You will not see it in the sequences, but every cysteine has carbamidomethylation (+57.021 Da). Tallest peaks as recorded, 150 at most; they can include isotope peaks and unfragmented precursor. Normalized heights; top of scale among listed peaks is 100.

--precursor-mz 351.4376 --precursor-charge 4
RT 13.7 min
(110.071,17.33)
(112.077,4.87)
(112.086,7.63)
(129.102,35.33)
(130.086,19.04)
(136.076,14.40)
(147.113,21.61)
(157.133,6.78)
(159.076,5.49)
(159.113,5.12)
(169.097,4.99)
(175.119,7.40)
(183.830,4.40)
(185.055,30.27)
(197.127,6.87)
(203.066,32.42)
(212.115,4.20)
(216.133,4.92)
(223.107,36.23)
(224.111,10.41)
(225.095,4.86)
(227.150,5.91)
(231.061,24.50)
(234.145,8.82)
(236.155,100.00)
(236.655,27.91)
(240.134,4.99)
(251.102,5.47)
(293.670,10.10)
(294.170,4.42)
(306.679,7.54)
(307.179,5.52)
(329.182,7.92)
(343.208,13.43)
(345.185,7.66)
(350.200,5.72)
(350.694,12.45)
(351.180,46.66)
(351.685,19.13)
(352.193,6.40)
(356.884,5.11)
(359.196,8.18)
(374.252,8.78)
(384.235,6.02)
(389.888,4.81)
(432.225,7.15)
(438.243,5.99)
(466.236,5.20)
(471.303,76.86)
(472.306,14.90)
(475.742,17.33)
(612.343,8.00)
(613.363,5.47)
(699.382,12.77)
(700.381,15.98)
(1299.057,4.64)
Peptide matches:
1) KSDAGISSADAPRK (90%)
Mass error: +0.1 ppm
Explained intensity: 41%
Measured neutral mass: 1401.721 Da
Order not shown by the fragments: K1-S2, D3-S8, A11-R13
Ions assigned:
147.113  y1
471.303  y4
236.155  y4^2
293.670  y5^2
329.182  y6^2
216.133  b2
129.102  y1-H2O
130.086  y1-NH3
112.086  Imm-R-NH3
236.655  y4^2+i
294.170  y5^2+i
472.306  y4+i

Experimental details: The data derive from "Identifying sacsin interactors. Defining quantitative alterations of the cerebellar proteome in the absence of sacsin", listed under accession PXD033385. The study covers Homo sapiens and Mus musculus. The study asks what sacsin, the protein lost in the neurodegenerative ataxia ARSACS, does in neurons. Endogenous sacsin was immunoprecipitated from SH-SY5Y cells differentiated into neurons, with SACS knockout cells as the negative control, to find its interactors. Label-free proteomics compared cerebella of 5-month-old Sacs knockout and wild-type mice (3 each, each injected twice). The proteins underwent trypsin digestion. The fragmentation method was HCD.